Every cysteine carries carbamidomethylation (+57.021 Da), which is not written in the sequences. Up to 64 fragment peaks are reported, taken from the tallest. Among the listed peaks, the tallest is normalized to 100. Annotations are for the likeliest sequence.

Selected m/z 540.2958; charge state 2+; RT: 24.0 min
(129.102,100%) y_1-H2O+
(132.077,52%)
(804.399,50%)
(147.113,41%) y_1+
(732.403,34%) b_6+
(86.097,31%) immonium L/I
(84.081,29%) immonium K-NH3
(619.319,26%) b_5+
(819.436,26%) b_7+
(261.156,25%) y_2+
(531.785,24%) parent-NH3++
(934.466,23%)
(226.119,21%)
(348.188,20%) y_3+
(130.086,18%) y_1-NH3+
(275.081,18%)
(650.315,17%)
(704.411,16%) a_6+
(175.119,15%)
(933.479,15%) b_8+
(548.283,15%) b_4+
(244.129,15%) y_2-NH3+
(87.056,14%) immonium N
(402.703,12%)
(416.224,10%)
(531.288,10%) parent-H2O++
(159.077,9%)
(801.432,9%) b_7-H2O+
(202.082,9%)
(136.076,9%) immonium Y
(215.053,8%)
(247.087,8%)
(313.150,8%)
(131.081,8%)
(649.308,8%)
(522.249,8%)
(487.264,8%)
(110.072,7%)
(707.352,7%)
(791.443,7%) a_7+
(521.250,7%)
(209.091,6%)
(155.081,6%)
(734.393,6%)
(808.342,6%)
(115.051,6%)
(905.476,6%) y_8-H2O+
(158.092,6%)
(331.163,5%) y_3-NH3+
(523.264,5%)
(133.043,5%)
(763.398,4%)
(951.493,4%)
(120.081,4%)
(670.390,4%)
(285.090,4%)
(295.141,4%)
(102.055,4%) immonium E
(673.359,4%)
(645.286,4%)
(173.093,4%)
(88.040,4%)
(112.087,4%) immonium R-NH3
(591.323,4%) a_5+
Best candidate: RVYEALSNK
Confidence: 0.99
Other contenders: none in contention
Mods: none | Molecular formula: C47H78N14O15 | Monoisotopic mass: 1078.5771 Da | Precursor error: -0.1 ppm | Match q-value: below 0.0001 | Neutral mass: 1078.577 Da

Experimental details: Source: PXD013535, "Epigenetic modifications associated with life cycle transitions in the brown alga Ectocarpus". Material from Ectocarpus siliculosus was analysed. Sample details: strain: Ec32; material: histones from isolated nuclei; extract: acid-extracted histones, SDS-PAGE gel band, protease digest. The proteins underwent trypsin digestion. Instrument and fragmentation method: Q Exactive HF-X, HCD.